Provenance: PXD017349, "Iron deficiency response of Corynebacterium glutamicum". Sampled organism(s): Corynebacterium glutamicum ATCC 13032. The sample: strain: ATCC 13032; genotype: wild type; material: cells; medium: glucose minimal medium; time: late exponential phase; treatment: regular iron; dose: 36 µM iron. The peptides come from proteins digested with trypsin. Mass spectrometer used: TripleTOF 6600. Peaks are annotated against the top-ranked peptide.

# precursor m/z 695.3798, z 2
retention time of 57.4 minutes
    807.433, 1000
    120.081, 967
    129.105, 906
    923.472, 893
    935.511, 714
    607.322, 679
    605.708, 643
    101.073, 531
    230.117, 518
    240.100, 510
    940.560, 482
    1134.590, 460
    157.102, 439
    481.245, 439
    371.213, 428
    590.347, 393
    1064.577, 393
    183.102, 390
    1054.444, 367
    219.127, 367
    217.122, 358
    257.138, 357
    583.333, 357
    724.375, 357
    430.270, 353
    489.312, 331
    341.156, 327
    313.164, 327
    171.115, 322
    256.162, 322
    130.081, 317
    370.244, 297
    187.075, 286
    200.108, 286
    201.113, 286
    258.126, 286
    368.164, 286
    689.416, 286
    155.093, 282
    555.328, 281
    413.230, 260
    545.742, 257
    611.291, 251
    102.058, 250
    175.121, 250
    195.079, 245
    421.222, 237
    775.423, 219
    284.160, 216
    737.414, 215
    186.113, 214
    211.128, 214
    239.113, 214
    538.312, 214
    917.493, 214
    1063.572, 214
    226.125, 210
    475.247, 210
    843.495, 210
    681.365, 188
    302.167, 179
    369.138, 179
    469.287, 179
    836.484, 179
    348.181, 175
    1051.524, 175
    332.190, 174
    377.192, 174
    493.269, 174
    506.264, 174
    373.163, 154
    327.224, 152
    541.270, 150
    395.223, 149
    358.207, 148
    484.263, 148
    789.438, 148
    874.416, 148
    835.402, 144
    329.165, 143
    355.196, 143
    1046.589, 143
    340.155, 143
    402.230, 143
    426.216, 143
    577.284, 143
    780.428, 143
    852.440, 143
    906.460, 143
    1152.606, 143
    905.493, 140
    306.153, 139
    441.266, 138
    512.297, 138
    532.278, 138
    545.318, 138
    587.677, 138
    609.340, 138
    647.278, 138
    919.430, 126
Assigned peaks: {"y1": 175.121, "y5": 607.322, "y7": 807.433, "y8": 935.511, "y9": 1063.572, "y9²⁺": 532.278, "y10": 1134.590, "b3": 256.162, "y7-H2O": 789.438, "y7-H2O²⁺": 395.223, "y8-H2O": 917.493, "a2": 129.105}
Candidate sequences: {"GVVAQQTVTSLMR": "firm"}
Molecular formula: C58H104N18O19S; Calculated monoisotopic mass: 1388.7446 Da; Intensity explained: 18%; Protein match: Uncharacterized BCR (Cgl0650, Q8NSL8); Location: 137-149; Protein's organism: Corynebacterium glutamicum; Order taken from the database: G1-V3, T7-V8, T9-M12
Looks chimeric with: AQLRNPGADAGEAFVTTQLK [z=3] - b4 469.287, b5 583.333, y5 590.347, y6 689.416, y7 836.484, b9 923.472, b11 1051.524